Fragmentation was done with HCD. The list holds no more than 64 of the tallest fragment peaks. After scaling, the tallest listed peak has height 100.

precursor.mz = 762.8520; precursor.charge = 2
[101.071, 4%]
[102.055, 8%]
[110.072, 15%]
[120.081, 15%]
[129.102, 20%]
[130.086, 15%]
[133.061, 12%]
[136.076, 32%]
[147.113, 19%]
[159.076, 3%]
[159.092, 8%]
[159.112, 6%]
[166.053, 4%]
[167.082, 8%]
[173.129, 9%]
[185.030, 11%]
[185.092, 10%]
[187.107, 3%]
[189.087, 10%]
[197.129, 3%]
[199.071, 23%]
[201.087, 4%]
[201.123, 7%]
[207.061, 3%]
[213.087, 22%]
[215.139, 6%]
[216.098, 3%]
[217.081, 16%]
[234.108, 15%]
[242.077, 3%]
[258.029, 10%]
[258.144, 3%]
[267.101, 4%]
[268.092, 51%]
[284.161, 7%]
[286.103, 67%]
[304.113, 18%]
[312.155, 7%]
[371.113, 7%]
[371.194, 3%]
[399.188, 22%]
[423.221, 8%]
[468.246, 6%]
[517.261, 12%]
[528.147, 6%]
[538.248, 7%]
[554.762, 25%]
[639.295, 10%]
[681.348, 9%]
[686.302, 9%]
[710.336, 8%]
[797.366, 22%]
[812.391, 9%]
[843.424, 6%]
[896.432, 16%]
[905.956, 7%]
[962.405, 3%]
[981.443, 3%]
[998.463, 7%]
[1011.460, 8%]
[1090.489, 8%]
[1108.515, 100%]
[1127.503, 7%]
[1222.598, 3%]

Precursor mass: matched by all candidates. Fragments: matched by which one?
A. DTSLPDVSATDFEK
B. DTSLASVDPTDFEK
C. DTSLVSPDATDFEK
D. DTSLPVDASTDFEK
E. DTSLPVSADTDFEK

A, i.e. DTSLPDVSATDFEK. The matched b and y ions number 13 for A, 8 for B, 9 for C, 11 for D and 9 for E.

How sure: probable, 90%
Peak labels: 1108.515 y10, 286.103 b3-H2O, 554.762 y10++, 199.071 b2-H2O, 797.366 y7, 399.188 y7++, 213.087 internal PD, 129.102 y1-H2O, 147.113 y1, 304.113 b3, 217.081 b2, 896.432 y8, 120.081 Imm-F, 130.086 y1-NH3, 189.087 a2, 185.092 internal PD-CO, 639.295 y5, 173.129 internal SL-CO, 710.336 y6, 1090.489 y10-H2O, 102.055 Imm-E, 1011.460 y9, 423.221 y3, 312.155 internal PDV, 201.123 internal SL, 538.248 y4, 159.112 internal VS-CO, 258.144 y2-H2O, 159.076 internal SA, 187.107 internal VS